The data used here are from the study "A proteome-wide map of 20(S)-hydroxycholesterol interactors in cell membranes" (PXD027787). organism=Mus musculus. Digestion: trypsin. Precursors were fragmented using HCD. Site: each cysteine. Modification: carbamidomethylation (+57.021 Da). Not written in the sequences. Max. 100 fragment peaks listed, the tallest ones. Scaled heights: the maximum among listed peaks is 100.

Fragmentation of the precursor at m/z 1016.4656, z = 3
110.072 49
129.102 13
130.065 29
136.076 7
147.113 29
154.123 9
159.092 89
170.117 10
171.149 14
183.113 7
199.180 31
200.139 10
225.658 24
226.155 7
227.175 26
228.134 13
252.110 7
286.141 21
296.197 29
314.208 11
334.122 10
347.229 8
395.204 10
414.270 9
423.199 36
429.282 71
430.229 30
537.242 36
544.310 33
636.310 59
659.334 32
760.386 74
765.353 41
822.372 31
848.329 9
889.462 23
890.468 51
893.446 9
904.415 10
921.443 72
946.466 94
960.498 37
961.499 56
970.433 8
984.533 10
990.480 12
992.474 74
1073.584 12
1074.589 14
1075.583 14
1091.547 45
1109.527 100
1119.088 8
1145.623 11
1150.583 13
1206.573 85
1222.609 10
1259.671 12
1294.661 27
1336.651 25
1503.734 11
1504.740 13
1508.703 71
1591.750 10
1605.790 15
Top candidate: DGIHNVEGVAVDWM(ox)GDNLYWTDDGPKK
Match probability: 0.99
Mods: oxidation on M14; Error: -0.6 ppm; Share of listed intensity explained: 68%; Bonds covered: 20 of 26; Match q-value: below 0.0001; Organism: Mus musculus; Measured neutral mass: 3046.375 Da; Order taken from the database: D1-I3, W13-M14, G15-D16, G24-K26
Interpreted peaks: 110.072 [imm(H)] | 129.102 [y1-H2O] | 136.076 [imm(Y)] | 147.113 [y1] | 159.092 [imm(W)] | 200.139 [internal-NL-CO] | 226.155 [internal-PK] | 228.134 [internal-NL] | 252.110 [internal-HN] | 286.141 [b3] | 334.122 [internal-WM(ox)] | 395.204 [a4] | 423.199 [b4] | 429.282 [y4] | 537.242 [b5] | 544.310 [y5] | 636.310 [b6] | 659.334 [y6] | 760.386 [y7] | 765.353 [b7] | 822.372 [b8] | 893.446 [a9] | 904.415 [b9-NH3] | 921.443 [b9] | 946.466 [y8] | 992.474 [b10] | 1091.547 [b11] | 1109.527 [y9] | 1206.573 [b12] | 1222.609 [y10] | 1336.651 [y11] | 1508.703 [y13]